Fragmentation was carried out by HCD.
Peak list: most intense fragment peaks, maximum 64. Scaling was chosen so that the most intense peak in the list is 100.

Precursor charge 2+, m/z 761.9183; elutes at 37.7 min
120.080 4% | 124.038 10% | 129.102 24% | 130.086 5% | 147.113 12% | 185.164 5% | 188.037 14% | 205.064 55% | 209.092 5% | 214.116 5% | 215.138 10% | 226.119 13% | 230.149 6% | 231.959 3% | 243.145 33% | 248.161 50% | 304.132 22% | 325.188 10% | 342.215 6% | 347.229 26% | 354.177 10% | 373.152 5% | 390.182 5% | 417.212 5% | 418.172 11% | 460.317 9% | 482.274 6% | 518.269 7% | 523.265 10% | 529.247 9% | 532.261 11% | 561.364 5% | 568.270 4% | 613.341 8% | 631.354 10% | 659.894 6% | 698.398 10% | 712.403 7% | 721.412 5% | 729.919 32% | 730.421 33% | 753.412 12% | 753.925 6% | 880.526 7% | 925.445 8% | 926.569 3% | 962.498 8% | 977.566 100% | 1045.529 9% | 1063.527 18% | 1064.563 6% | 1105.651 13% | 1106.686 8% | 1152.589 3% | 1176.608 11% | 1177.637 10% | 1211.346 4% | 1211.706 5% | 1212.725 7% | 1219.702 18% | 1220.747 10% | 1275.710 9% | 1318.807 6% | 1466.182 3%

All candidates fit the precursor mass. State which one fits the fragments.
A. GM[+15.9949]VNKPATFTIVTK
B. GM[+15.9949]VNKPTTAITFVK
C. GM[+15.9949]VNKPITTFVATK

The answer is A. Matched b and y ions: 16 for A, 9 for B and 10 for C.

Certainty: secure, 99%
Peak assignments: 120.080 (immonium F), 129.102 (y(1)-H2O), 130.086 (y(1)-NH3), 147.113 (y(1)), 205.064 (b(2)), 215.138 (int TI), 230.149 (y(2)-H2O), 243.145 (int NK), 248.161 (y(2)), 304.132 (b(3)), 342.215 (int VNK), 347.229 (y(3)), 354.177 (b(4)-CH4SO), 390.182 (a(4)), 417.212 (int PATF), 418.172 (b(4)), 460.317 (y(4)), 482.274 (b(5)-CH4SO), 523.265 (b(10)-H2O++), 529.247 (b(5)-NH3), 532.261 (b(10)++), 561.364 (y(5)), 659.894 (y(12)++), 729.919 (prec-CH4SO++), 730.421 (prec-CH4SO++ isotope), 753.412 (prec-NH3++), 880.526 (y(8)), 977.566 (y(9)), 1045.529 (b(10)-H2O), 1063.527 (b(10)), 1105.651 (y(10)), 1176.608 (b(11)), 1219.702 (y(11))